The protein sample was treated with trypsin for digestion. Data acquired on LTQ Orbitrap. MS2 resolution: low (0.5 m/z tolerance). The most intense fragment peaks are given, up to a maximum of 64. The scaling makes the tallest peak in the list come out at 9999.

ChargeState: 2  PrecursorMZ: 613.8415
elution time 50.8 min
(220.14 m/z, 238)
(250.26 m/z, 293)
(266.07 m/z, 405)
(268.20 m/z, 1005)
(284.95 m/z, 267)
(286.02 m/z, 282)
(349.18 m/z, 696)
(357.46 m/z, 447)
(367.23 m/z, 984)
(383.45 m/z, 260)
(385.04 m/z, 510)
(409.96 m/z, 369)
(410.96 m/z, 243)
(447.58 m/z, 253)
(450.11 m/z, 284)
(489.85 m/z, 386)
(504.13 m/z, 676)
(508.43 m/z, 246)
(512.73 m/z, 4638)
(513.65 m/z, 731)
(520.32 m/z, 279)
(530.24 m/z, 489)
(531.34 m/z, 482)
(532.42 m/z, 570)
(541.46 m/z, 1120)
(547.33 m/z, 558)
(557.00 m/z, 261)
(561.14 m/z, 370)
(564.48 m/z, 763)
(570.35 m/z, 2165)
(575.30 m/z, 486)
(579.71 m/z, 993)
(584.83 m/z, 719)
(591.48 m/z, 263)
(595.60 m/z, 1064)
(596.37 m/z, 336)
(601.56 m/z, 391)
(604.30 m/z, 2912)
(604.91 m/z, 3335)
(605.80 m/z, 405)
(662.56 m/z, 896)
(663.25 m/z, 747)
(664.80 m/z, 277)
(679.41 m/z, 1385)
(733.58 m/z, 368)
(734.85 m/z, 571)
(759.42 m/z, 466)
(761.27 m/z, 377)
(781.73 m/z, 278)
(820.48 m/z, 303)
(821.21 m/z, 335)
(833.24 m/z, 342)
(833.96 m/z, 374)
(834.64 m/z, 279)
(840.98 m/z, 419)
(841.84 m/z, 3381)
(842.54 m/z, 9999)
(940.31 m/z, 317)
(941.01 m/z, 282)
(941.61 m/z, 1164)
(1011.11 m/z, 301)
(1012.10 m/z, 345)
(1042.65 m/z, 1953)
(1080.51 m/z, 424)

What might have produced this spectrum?
SPTVYDNAILK(+6.02), near certain, 99%

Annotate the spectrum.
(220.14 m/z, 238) none
(250.26 m/z, 293) none
(266.07 m/z, 405) none
(268.20 m/z, 1005) b3-H2O
(284.95 m/z, 267) none
(286.02 m/z, 282) none
(349.18 m/z, 696) none
(357.46 m/z, 447) none
(367.23 m/z, 984) b4-H2O
(383.45 m/z, 260) none
(385.04 m/z, 510) none
(409.96 m/z, 369) none
(410.96 m/z, 243) none
(447.58 m/z, 253) none
(450.11 m/z, 284) none
(489.85 m/z, 386) none
(504.13 m/z, 676) none
(508.43 m/z, 246) none
(512.73 m/z, 4638) none
(513.65 m/z, 731) none
(520.32 m/z, 279) a5
(530.24 m/z, 489) b5-H2O
(531.34 m/z, 482) none
(532.42 m/z, 570) none
(541.46 m/z, 1120) none
(547.33 m/z, 558) none
(557.00 m/z, 261) none
(561.14 m/z, 370) none
(564.48 m/z, 763) y5
(570.35 m/z, 2165) y10^2+
(575.30 m/z, 486) none
(579.71 m/z, 993) none
(584.83 m/z, 719) none
(591.48 m/z, 263) none
(595.60 m/z, 1064) none
(596.37 m/z, 336) none
(601.56 m/z, 391) none
(604.30 m/z, 2912) none
(604.91 m/z, 3335) prec-H2O^2+
(605.80 m/z, 405) none
(662.56 m/z, 896) none
(663.25 m/z, 747) none
(664.80 m/z, 277) none
(679.41 m/z, 1385) y6
(733.58 m/z, 368) none
(734.85 m/z, 571) none
(759.42 m/z, 466) b7-H2O
(761.27 m/z, 377) none
(781.73 m/z, 278) none
(820.48 m/z, 303) a8
(821.21 m/z, 335) none
(833.24 m/z, 342) none
(833.96 m/z, 374) none
(834.64 m/z, 279) none
(840.98 m/z, 419) none
(841.84 m/z, 3381) none
(842.54 m/z, 9999) y7
(940.31 m/z, 317) none
(941.01 m/z, 282) none
(941.61 m/z, 1164) y8
(1011.11 m/z, 301) none
(1012.10 m/z, 345) none
(1042.65 m/z, 1953) y9
(1080.51 m/z, 424) none

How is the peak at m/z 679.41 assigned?
The peak at m/z 679.41 is y6: the last 6 residues (DNAILK), charge 1+.

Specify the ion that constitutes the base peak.
The ion y7 accounts for m/z 842.54: the last 7 residues (YDNAILK), charge 1+.